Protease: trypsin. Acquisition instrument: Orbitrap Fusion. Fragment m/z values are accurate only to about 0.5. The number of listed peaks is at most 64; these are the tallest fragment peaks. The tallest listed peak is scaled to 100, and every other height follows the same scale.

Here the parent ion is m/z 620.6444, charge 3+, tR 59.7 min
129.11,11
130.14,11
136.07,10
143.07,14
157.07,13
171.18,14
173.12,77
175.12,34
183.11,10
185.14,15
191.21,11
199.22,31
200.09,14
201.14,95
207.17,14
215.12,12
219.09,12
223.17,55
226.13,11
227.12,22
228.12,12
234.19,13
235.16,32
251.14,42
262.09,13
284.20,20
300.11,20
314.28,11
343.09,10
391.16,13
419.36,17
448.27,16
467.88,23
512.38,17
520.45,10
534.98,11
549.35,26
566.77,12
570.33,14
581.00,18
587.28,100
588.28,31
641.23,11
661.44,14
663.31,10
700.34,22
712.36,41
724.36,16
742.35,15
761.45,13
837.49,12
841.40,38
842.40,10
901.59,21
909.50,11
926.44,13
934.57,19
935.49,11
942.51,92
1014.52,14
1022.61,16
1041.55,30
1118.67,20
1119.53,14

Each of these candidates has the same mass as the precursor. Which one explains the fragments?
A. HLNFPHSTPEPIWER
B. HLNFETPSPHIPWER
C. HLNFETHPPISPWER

B (HLNFETPSPHIPWER). b and y ions with a match: 9 for A, 15 for B and 8 for C.

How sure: secure
Annotated peaks: 157.07: y1-18; 175.12: y1; 183.11: b3(2+); 223.17: a2; 251.14: b2; 467.88: y7(2+); 512.38: b9(2+) or b4; 581.00: b10(2+); 587.28: y4; 588.28: y4 M+1; 641.23: b5; 700.34: y5; 724.36: b6-18; 742.35: b6; 837.49: y6; 926.44: b8; 934.57: y7; 935.49: y7 M+1; 1118.67: y9; 1119.53: y9 M+1